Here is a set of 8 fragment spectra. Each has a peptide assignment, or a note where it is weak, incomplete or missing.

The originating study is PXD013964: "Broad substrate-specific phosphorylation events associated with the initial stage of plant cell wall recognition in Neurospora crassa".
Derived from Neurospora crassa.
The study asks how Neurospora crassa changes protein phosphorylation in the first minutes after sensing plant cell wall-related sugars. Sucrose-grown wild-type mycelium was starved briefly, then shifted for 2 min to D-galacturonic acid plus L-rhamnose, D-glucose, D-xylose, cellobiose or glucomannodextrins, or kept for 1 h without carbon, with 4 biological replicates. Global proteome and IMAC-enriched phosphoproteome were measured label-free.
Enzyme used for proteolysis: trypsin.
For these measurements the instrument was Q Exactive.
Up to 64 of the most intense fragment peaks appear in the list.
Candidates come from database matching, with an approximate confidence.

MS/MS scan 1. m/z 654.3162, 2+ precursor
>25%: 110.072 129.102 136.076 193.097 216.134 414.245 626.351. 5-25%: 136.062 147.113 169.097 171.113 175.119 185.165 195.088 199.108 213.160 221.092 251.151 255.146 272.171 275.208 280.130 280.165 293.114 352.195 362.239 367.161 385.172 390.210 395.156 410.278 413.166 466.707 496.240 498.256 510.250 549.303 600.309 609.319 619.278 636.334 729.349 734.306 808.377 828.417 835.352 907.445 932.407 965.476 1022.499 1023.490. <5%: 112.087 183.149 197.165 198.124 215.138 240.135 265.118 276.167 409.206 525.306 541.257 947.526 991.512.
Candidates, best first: {"VIYPTN[Deamidated]GGDNTR": 0.99}
PTMs: deamidation on N6; Formula: C55H86N16O21; Precursor mass error: +1.9 ppm; Share of listed intensity explained: 30%
Fragment annotation: imm. R-NH3 112.09; imm. Y 136.08; y1 175.12; a2 185.17; b2 213.16; y2 276.17; y3 390.21; y9²⁺ 466.71; y6 619.28; b7-NH3 729.35; y7 734.31; y8 835.35; y9 932.41

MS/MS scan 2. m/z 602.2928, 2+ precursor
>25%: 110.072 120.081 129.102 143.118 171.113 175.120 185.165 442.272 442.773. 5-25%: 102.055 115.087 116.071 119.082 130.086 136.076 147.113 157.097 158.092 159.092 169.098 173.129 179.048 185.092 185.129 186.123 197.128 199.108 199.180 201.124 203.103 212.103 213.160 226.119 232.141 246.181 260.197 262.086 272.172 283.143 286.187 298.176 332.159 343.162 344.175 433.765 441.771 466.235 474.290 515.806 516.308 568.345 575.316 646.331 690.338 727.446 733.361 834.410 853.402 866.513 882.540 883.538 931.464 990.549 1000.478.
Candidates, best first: {"TTFYDAVTER isolated at M+1": 0.99}
PTMs: none; Formula: C53H79N13O19; Share of listed intensity explained: 27%
Fragment annotation: imm. E 102.06; imm. F 120.08; imm. Y 136.08; y1-NH3 158.09; y1 175.12; b2-H2O 185.09; b2 203.10; b3-H2O 332.16; y5 575.32; y6 690.34; y7 853.40; y8 1000.48

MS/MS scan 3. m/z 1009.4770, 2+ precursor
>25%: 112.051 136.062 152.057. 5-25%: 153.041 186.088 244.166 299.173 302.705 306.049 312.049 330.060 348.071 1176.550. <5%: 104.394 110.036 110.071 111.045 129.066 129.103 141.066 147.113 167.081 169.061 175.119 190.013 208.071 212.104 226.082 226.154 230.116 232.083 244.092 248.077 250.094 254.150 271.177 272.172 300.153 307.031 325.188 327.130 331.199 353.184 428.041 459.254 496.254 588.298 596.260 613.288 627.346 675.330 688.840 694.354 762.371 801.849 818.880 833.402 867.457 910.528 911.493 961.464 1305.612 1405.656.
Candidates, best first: {"ANLADGATQSQQASSEQSPK": 0.90}
PTMs: none; Formula: C80H132N26O35; Precursor mass error: +2.3 ppm; Share of listed intensity explained: 15%
Fragment annotation: y1-H2O 129.10; y1 147.11; b2-NH3 169.06; b2 186.09; y2-H2O 226.15; y2 244.17; a3 271.18; b3 299.17; y3 331.20; b4-NH3 353.18; y4 459.25; y5 588.30; b7-NH3 596.26; b7 613.29; y6 675.33; y7 762.37; y8 833.40; y9 961.46; y11 1176.55; y13 1405.66

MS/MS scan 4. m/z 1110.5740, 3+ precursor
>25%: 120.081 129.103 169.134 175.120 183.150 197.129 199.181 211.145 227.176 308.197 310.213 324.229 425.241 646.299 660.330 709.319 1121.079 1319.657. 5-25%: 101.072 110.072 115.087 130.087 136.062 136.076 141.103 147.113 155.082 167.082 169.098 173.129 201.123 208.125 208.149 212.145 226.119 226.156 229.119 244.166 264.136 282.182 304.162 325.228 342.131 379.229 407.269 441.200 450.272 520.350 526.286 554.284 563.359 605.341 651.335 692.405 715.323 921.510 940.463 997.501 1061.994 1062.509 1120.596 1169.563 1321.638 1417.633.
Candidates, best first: {"LLPLPVIDEPPLAAIESAAPPQGPKS[Phospho]PMNER isolated at M+2": 0.90}
PTMs: phosphorylation on S26; Formula: C146H240N37O47PS; Share of listed intensity explained: 44%
Fragment annotation: imm. Q 101.07; y1 175.12; a2 199.18; b2 227.18; int PLA 282.18; y2 304.16; int PLP 308.20; int LPV 310.21; b3 324.23; int DEP 342.13; int PLPV 407.27; int PVID 425.24; int PPLAA 450.27; int PLPVI 520.35; int PVIDE 554.28; int PPLAAI 563.36; int PPQGPK 605.34; y5 646.30; int PVIDEP 651.34; y12-H3PO4²⁺ 660.33; y12²⁺ 709.32; y6-H3PO4 715.32; y8-H3PO4 940.46; y22²⁺ 1169.56; y12-H3PO4 1319.66; y12 1417.63

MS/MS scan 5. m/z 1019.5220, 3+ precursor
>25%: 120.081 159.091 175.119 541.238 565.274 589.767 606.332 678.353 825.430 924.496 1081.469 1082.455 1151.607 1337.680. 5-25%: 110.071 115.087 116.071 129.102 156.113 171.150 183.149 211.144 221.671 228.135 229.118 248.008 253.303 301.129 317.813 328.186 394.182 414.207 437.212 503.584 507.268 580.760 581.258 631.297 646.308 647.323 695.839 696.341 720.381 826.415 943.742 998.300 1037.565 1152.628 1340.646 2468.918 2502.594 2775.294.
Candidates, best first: {"NAAHLVNMDDPLVVEVWNIVFIQFDR isolated at M+2": 0.99}
PTMs: none; Formula: C140H212N36O39S; Share of listed intensity explained: 77%
Fragment annotation: imm. H 110.07; imm. F 120.08; imm. W 159.09; y1 175.12; int PL-CO 183.15; int PL 211.14; int NI 228.14; int VE 229.12; int WN 301.13; int VVE 328.19; b4 394.18; y3 437.21; b5 507.27; b10²⁺ 541.24; y4 565.27; b11-H2O²⁺ 580.76; b11-NH3²⁺ 581.26; b11²⁺ 589.77; b6 606.33; b12²⁺ 646.31; y5 678.35; b13²⁺ 695.84; b13²⁺ 13C 696.34; b7 720.38; y6 825.43; y7 924.50; y8 1037.57; b10 1081.47; y9 1151.61; y10 1337.68

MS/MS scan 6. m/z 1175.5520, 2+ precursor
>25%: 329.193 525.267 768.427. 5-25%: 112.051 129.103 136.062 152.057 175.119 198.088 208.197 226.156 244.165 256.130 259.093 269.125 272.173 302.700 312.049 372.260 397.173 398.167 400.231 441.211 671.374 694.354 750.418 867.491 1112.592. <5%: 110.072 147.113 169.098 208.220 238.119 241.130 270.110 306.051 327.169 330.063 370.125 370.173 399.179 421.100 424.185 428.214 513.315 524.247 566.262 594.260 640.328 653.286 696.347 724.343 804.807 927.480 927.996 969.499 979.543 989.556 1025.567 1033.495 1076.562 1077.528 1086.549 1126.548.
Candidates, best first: {"AGS[Phospho]AEPASANTSISSAVPPSDKPK isolated at M+1": 0.80, "AGSAEPASANTS[Phospho]ISSAVPPSDKPK isolated at M+1": 0.05, "AGSAEPAS[Phospho]ANTSISSAVPPSDKPK isolated at M+1": 0.05}
Fragment annotation (best match): y1-H2O 129.10; y1 147.11; b3-H3PO4 198.09; y2-H2O 226.16; int PAS-H2O 238.12; y2 244.17; int PAS 256.13; b4-H3PO4 269.13; y3 372.26; int PPSD 397.17; b5-H3PO4 398.17; int PSDK 428.21; int PASAN 441.21; int PPSDK 525.27; b7-H3PO4 566.26; b8-H3PO4 653.29; y6 671.37; y7-H2O 750.42; y7 768.43; y8 867.49; y19²⁺ 927.48; y10 1025.57; y11 1112.59

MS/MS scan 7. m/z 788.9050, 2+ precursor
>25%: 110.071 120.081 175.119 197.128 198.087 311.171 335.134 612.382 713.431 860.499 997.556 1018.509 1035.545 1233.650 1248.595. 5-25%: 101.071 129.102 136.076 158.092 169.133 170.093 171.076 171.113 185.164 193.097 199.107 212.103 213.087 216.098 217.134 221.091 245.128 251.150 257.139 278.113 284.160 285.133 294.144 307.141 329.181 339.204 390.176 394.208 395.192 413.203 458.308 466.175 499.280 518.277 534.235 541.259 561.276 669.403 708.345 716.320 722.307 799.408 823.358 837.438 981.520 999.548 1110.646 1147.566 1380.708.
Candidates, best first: {"GYNMIHFTPLQVR isolated at M+1": 0.99}
PTMs: none; Formula: C72H110N20O18S; Share of listed intensity explained: 41%
Fragment annotation: imm. Q 101.07; imm. H 110.07; imm. F 120.08; imm. Y 136.08; y1-NH3 158.09; y1 175.12; a2 193.10; b2 221.09; a3 307.14; b3 335.13; int PLQ 339.20; b4 466.18; y8²⁺ 499.28; y5 612.38; y6 713.43; b6 716.32; y7 860.50; y8 997.56; y9 1110.65

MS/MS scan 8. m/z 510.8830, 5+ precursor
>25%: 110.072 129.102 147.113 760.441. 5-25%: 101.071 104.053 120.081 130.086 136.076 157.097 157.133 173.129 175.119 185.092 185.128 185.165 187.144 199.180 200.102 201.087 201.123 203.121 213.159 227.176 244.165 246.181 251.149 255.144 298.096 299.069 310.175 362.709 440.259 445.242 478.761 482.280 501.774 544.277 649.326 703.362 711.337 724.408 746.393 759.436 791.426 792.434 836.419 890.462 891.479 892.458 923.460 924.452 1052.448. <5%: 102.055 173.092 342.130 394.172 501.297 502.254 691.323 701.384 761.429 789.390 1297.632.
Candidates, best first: {"KLALIHHPDKVPEDQRPEAEVK isolated at M+1": 0.60, "something else": 0.40}
Fragment annotation: imm. Q 101.07; imm. E 102.06; imm. H 110.07; y1-H2O 129.10; y1-NH3 130.09; y1 147.11; y2 246.18; y8²⁺ 478.76; y11²⁺ 649.33; y19³⁺ 746.39; y11 1297.63